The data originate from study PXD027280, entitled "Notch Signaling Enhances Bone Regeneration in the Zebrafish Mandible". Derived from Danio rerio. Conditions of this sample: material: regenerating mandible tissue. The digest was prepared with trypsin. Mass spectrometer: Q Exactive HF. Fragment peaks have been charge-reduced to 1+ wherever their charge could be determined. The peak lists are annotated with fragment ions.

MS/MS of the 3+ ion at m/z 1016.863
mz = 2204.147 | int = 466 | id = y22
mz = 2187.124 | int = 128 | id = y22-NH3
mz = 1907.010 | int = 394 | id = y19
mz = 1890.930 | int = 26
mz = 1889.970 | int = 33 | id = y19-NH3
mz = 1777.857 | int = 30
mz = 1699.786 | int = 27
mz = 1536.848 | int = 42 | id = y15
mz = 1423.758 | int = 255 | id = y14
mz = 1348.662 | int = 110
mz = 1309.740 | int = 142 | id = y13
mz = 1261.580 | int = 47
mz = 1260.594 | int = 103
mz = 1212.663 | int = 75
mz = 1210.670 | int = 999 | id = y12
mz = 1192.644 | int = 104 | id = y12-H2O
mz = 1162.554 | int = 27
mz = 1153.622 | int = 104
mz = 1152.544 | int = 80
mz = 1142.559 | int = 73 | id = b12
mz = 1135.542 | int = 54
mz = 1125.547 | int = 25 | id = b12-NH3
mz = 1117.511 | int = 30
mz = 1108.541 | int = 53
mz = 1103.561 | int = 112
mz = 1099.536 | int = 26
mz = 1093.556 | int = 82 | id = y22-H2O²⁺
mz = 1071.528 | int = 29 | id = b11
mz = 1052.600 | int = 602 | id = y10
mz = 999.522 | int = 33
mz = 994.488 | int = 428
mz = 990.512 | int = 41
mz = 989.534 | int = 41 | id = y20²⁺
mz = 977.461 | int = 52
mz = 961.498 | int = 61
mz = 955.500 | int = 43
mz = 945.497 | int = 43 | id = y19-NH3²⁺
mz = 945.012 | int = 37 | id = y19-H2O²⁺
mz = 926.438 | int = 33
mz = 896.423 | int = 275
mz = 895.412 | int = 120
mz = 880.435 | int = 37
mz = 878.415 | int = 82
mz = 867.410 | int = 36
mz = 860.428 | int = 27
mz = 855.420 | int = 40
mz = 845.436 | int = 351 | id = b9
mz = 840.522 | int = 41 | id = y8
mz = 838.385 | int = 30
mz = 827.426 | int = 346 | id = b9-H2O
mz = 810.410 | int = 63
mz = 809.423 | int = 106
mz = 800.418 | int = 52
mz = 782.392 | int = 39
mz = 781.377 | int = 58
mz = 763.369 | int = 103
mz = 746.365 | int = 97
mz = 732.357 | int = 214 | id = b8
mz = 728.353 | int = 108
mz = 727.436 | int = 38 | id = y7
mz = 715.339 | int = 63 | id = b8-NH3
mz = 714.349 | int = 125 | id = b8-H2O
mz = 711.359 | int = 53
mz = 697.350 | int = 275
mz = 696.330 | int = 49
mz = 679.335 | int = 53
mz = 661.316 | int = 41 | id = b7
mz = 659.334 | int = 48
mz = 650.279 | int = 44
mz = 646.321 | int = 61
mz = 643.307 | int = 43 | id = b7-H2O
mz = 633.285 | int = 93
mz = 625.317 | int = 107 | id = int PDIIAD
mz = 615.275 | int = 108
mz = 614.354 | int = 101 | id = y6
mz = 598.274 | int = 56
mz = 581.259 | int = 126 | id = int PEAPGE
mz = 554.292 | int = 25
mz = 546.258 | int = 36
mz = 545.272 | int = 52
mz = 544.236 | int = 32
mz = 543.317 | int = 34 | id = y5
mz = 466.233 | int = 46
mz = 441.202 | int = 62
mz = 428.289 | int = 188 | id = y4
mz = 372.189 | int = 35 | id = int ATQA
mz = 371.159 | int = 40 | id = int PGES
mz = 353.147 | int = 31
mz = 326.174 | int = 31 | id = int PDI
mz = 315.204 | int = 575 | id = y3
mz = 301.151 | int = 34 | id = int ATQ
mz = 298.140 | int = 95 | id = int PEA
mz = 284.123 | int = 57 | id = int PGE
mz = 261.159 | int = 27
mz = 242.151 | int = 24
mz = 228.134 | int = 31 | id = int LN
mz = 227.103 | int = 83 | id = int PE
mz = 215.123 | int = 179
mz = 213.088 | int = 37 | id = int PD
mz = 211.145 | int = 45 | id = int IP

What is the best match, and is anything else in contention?
VSSSATQAIPEAPGESLNVGTPDIIADIPAK (99%)